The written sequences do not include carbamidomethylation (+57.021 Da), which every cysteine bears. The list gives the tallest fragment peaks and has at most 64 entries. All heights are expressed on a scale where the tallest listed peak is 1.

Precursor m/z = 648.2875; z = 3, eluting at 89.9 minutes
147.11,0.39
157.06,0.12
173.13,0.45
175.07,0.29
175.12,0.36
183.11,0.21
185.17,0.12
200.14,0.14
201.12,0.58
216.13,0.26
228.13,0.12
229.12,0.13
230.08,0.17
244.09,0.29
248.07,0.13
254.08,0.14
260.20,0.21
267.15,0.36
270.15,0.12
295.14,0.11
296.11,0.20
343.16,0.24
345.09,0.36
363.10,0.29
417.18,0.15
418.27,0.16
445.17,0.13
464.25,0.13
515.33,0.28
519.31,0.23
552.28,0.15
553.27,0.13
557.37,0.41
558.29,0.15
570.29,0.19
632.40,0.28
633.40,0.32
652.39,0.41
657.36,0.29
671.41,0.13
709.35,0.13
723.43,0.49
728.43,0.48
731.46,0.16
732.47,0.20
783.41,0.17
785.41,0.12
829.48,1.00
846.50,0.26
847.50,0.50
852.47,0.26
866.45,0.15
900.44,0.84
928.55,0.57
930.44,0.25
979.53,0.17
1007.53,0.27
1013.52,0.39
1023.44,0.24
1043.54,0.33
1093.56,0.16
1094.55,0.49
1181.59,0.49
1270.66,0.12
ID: DSCYM(+15.99)NIIM(+15.99)YRPYGK, good
Modified residues: oxidation on M5 and oxidation on M9; Monoisotopic mass: 1941.8423 Da; Precursor error: -0.9 ppm; Explained intensity: 16%; Bonds covered: 8 of 14; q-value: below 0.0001; Protein: L-gulonolactone oxidase (Gulo, P10867); Protein positions: 358-372; Precursor neutral mass: 1941.841 Da; Order not shown by the fragments: D1-C3, N6-I7, Y10-R11, P12-G14
Ions assigned:
mz,ion
147.11,y1+
464.25,y4+
783.41,y6+
930.44,y7+
1043.54,y8+
1270.66,y10+
709.35,y11++
363.10,b3+
866.45,y7-CH4SO+
979.53,y8-CH4SO+
345.09,b3-H2O+
175.07,a2+

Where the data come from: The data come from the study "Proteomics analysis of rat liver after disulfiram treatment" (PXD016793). Sample origin: Rattus norvegicus. The sample: strain: Sprague-Dawley; material: liver; treatment: disulfiram; dose: 100 mg/kg body weight; medium: standard diet; time: 12 weeks. Enzyme used for proteolysis: trypsin. For these measurements the instrument was Q Exactive and fragmentation was done by HCD.